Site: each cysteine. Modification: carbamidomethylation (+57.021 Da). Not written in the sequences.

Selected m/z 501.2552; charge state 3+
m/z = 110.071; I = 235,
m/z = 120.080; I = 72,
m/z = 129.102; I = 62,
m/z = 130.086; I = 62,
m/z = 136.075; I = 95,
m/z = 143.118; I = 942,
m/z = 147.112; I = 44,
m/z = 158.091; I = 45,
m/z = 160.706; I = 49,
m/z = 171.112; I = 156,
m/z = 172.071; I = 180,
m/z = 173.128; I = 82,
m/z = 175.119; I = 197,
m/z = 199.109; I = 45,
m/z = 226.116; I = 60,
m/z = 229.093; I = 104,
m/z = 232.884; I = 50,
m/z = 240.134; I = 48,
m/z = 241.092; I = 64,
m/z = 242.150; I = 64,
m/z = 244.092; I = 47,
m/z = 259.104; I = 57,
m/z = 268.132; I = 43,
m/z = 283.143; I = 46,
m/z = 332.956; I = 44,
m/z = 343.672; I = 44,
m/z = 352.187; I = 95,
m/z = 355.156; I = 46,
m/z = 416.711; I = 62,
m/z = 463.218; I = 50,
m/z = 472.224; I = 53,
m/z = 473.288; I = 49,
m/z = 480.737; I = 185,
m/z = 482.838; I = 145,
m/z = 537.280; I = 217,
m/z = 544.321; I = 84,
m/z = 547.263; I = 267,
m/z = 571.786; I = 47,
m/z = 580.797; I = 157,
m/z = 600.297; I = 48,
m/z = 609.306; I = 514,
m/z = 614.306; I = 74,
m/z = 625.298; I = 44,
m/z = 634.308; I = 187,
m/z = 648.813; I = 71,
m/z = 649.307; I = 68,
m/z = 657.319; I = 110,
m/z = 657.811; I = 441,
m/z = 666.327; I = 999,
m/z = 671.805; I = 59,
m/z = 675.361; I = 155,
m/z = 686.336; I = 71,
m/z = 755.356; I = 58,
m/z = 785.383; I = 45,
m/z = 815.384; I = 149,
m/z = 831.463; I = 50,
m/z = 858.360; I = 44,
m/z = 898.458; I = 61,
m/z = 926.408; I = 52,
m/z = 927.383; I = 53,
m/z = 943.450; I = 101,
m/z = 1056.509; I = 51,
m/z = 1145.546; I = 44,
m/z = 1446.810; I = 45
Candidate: GLNGSLQERPMGSR
Confidence: almost certain, 99%
Lower-ranked matches: none close
Mods: none | Molecular formula: C60H104N22O21S | Share of listed intensity explained: 66% | Bonds covered: 9 of 13 | Stretches of unproven order: G1-L2, P10-S13
Peak annotations: y1 = 175.119, y5 = 547.263, y6(2+) = 352.187, y7(2+) = 416.711, y8(2+) = 480.737, y9(2+) = 537.280, y10(2+) = 580.797, y11(2+) = 609.306, y12(2+) = 666.327, b2 = 171.112, y1-17 = 158.091, y6-17 = 686.336, y6-17(2+) = 343.672, y7-17 = 815.384, y8-17 = 943.450, y8-17(2+) = 472.224, y10-18(2+) = 571.786, y11-18(2+) = 600.297, y12-18(2+) = 657.319, y12-17(2+) = 657.811, b3-17 = 268.132, a2 = 143.118, int NG = 172.071, int NGS-18 = 241.092, int LQ = 242.150, int NGS = 259.104

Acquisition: Conditions of this sample: run type: standard. Tandem mass spectra were obtained by HCD. These are synthetic peptides, not a digest.